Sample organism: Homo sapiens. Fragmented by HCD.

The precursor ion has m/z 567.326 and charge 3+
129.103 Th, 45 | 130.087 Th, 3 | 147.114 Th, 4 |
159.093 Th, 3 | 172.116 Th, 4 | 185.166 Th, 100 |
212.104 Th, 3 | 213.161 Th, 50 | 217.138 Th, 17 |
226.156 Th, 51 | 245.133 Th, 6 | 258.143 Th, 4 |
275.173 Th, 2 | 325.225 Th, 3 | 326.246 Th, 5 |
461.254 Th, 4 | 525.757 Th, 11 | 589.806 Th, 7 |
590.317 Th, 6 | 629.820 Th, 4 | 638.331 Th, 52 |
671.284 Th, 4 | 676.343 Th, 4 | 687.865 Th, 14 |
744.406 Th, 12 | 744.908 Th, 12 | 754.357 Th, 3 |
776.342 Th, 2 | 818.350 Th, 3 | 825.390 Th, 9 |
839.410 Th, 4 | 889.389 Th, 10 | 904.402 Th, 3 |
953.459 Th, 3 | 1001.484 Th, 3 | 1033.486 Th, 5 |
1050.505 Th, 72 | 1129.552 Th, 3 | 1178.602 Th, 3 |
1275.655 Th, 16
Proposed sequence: LVIVPKPNYSQWQK
Confidence in the match: 0.99
Modifications: none
Share of listed intensity explained: 88%
Measured neutral mass: 1698.956 Da
Order not fixed by the main ion series: L1-V2, S10-Q11
Assignments: 129.10 (y1-H2O) | 130.09 (y1-NH3) | 147.11 (y1) | 159.09 (imm. W) | 185.17 (a2) | 212.10 (PN internal) | 213.16 (b2) | 226.16 (PK internal) | 258.14 (y2-NH3) | 275.17 (y2) | 325.23 (VPK internal) | 326.25 (b3) | 461.25 (y3) | 525.76 (y8++) | 589.81 (y9++) | 629.82 (y10-NH3++) | 638.33 (y10++) | 676.34 (y5) | 687.87 (y11++) | 744.41 (y12++) | 744.91 (y12++ M+1) | 776.34 (PNYSQW internal) | 839.41 (y6) | 953.46 (y7) | 1033.49 (y8-NH3) | 1050.51 (y8) | 1178.60 (y9) | 1275.66 (y10)